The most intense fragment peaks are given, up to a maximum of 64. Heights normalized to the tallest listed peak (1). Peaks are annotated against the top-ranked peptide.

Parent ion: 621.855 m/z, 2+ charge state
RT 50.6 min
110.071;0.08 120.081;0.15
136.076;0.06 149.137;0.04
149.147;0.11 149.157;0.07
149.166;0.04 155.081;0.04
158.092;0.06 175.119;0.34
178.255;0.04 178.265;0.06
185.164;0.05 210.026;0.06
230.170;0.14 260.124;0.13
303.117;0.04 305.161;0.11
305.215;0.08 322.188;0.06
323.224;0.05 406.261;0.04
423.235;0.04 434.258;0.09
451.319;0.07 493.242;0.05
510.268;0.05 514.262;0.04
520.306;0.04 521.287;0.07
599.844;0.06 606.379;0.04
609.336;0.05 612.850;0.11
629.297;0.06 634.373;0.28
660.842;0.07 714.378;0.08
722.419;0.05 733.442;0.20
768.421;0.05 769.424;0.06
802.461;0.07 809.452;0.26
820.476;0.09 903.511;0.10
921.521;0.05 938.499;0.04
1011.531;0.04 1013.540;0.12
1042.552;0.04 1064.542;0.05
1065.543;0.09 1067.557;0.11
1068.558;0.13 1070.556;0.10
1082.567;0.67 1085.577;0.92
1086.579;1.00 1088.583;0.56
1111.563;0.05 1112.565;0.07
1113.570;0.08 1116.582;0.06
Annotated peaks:
175.119,y1 +R
322.188,y2 +F
423.235,y3 +T
510.268,y4 +S
609.336,y5 +V
722.419,y6 +L
809.452,y7 +S
434.258,b1 +(+304.21)-E
521.287,b2 +S
634.373,b3 +L
733.442,b4 +V
820.476,b5 +S
921.521,b6 +T
158.092,y1-17
305.161,y2-17
493.242,y4-17
802.461,b5-18
903.511,b6-18
406.261,a1
606.379,a3
612.850,parent-18(2+)
120.081,F immonium
305.215,tag ion
Suggested sequence: (+304.21)-ESLVSTFR (firm, 99%)
Elemental formula: C49[13C]7H92N12[15N]2O17
Calculated mass: 1241.6940 Da
Explained intensity: 30%
Bonds covered: 7 of 7
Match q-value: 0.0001
From protein: F-box only protein 40 (Fbxo40, P62932)
Residues: 695-702
Protein's organism: Mus musculus
Order not fixed by the main ion series: none

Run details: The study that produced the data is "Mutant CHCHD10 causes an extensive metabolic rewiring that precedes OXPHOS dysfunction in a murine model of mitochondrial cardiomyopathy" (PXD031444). The sample was obtained from Mus musculus. The sample: material: heart. The digestion used trypsin. Instrument used: Orbitrap Fusion Lumos. Fragmentation used: HCD.